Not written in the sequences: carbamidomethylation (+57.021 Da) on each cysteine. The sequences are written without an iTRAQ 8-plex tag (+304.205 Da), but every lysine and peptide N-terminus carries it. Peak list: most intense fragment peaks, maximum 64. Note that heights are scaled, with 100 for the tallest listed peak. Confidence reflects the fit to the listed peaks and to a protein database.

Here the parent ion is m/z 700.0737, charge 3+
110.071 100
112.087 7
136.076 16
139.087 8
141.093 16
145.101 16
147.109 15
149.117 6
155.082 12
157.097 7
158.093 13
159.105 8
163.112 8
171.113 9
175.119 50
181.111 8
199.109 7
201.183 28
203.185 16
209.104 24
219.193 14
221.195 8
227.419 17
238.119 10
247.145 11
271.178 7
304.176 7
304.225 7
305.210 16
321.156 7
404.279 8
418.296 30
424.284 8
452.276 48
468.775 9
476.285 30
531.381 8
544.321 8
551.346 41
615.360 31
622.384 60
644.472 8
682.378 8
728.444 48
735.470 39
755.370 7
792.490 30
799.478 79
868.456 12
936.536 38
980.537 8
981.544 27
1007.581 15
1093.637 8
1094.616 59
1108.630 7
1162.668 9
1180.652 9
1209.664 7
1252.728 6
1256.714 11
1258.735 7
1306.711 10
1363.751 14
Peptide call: FVAIGPTTAHALAAQGLR - very high, 99%
Elemental formula: C88[13C]7H156N27[15N]O25 | Calculated monoisotopic mass: 2097.2002 Da | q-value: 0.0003 | Source protein: Uroporphyrinogen-III synthase (UROS, A0A452FM92) | Location: 221-238 | Taxon: Capra hircus | Residues whose order the peaks leave open: A14-L17
What each peak is: 175.119 -> y(1), 544.321 -> y(5), 615.360 -> y(6), 728.444 -> y(7), 799.478 -> y(8), 936.536 -> y(9), 468.775 -> y(9)++, 1007.581 -> y(10), 1108.630 -> y(11), 1209.664 -> y(12), 1306.711 -> y(13), 1363.751 -> y(14), 682.378 -> y(14)++, 452.276 -> b(1), 551.346 -> b(2), 622.384 -> b(3), 735.470 -> b(4), 792.490 -> b(5), 1162.668 -> b(9), 158.093 -> y(1)-NH3, 271.178 -> y(2)-NH3, 424.284 -> a(1), 155.082 -> internal GP, 171.113 -> internal VA, 199.109 -> internal PT, 209.104 -> internal AH, 110.071 -> Imm-H, 112.087 -> Imm-R-NH3, 305.210 -> cleaved tag

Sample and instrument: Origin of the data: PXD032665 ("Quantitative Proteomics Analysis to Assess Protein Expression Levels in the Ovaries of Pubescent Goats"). This one is from Capra hircus. Sample details: strain: Anhui white goat; material: ovary; itraq mix: prepubertal and pubertal ovaries. Protease used: trypsin. Mass spectrometer used: Q Exactive HF.